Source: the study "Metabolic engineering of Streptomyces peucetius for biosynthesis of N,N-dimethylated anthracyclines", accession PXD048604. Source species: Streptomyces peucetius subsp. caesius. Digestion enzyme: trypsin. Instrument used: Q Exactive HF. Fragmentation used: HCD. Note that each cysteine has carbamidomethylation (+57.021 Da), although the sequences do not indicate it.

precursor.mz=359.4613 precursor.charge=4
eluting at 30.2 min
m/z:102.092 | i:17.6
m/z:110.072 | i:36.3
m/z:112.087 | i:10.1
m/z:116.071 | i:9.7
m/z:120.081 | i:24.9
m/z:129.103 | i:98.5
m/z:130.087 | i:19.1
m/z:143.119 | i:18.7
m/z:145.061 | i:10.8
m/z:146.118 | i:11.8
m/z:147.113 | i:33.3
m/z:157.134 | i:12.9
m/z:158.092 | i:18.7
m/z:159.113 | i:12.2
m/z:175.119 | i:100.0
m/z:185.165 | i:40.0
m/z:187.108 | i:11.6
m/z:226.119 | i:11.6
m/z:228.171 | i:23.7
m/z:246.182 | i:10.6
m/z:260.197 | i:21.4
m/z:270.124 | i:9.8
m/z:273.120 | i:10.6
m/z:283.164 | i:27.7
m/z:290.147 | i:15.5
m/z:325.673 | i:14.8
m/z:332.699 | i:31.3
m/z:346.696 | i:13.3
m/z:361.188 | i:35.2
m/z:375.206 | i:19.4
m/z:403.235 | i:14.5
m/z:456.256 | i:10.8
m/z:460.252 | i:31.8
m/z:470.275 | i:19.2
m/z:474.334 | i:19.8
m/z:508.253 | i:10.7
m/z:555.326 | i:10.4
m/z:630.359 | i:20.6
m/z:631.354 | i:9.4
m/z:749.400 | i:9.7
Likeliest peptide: LVLRGEHGLAVDR
ID confidence: fairly confident, 90%
Modified residues: none
Chemical formula: C62H107N21O18
Calculated monoisotopic mass: 1433.8103 Da
Precursor error: +4.0 ppm
Matched intensity: 39%
Bond coverage: 4 of 12
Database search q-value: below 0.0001
Protein match: Cobyrinic acid a,c-diamide synthase (OGH68_07650, A0ABY6I301)
Taxon: Streptomyces peucetius
Precursor neutral mass: 1433.816 Da
Marked peaks:
mz,ion
175.12,y1+
185.17,a2+
110.07,immonium H
460.25,y4+
630.36,y6+
375.21,y7-H2O++
158.09,y1-NH3+
290.15,y2+
403.24,b7++
456.26,internal LRGE
273.12,y2-NH3+
555.33,y5-H2O+
112.09,immonium R-NH3
749.40,y7-H2O+